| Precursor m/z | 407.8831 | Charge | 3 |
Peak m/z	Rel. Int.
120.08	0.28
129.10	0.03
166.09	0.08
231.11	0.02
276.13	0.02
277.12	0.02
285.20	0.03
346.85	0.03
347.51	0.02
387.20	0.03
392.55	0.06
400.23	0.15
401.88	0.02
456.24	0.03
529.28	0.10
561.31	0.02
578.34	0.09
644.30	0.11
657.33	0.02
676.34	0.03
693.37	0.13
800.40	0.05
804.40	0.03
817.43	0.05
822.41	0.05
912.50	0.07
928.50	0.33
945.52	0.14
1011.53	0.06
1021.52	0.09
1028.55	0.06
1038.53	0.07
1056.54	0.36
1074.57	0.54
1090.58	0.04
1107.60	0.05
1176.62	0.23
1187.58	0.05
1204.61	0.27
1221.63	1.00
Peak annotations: 166.09 [y1], 578.34 [y4], 693.37 [y5], 822.41 [y6], 285.20 [b2], 400.23 [b3], 529.28 [b4], 644.30 [b5], 800.40 [b6], 928.50 [b7], 276.13 [y2-H2O], 277.12 [y2-NH3], 561.31 [y4-NH3], 676.34 [y5-NH3], 804.40 [y6-H2O], 456.24 [b7-NH3++], 401.88 [prec-H2O+++], 1221.63 [prec], 120.08 [immonium F]
Potential peptides:
- RKDEDRKQF | high, 99%
Theoretical neutral mass: 1220.6262 Da | Precursor error: +1.1 ppm | Matched intensity: 53% | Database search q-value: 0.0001 | Organism: Homo sapiens | Precursor neutral mass: 1220.627 Da | Residues whose order the peaks leave open: R1-K2

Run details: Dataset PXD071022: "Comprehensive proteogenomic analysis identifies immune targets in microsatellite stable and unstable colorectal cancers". The biological material was derived from Homo sapiens. Sample conditions: material: primary tumor tissue (colon); clinical group: colorectal adenocarcinoma; extract: HLA class I peptides (W6/32 immunoprecipitation). The samples were not digested with a protease. MS/MS acquired on Orbitrap Ascend.